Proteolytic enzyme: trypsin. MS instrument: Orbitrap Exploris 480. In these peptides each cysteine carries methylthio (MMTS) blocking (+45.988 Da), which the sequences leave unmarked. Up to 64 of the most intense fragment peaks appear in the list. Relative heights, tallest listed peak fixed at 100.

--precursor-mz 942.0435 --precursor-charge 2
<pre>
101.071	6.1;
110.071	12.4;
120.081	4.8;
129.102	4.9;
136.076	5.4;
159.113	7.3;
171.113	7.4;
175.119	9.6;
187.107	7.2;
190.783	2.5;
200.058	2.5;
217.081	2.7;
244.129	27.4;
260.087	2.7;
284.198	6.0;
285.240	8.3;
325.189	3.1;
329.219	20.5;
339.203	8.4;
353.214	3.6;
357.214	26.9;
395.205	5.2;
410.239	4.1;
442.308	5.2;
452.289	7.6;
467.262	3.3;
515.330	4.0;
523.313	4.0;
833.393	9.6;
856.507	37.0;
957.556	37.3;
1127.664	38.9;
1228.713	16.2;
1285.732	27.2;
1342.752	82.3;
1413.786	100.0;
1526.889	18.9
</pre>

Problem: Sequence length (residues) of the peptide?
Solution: The peptide is 19 residues long.

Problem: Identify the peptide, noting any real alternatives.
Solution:
- SVGLIAGGTGITPMLQLVR: 99%

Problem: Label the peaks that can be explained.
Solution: 1413.786 (y(14)), 1342.752 (y(13)), 1127.664 (y(10)), 957.556 (y(8)), 856.507 (y(7)), 244.129 (b(3)), 1285.732 (y(12)), 357.214 (b(4)), 329.219 (a(4)), 1228.713 (y(11)), 175.119 (y(1)), 339.203 (b(4)-H2O), 452.289 (b(5)-H2O), 171.113 (int. GL), 159.113 (a(2)), 187.107 (b(2)), 101.071 (imm. Q), 284.198 (int. GLI), 515.330 (y(4))

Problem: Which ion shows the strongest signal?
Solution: m/z 1413.786 = y(14); the last 14 residues (AGGTGITPMLQLVR), charge 1+.

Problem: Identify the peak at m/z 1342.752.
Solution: The ion at m/z 1342.752 is y(13), corresponding to the last 13 residues (GGTGITPMLQLVR), charge 1+.

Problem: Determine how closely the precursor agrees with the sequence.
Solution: Calculation gives m/z 942.0428, hence an error of +0.8 ppm.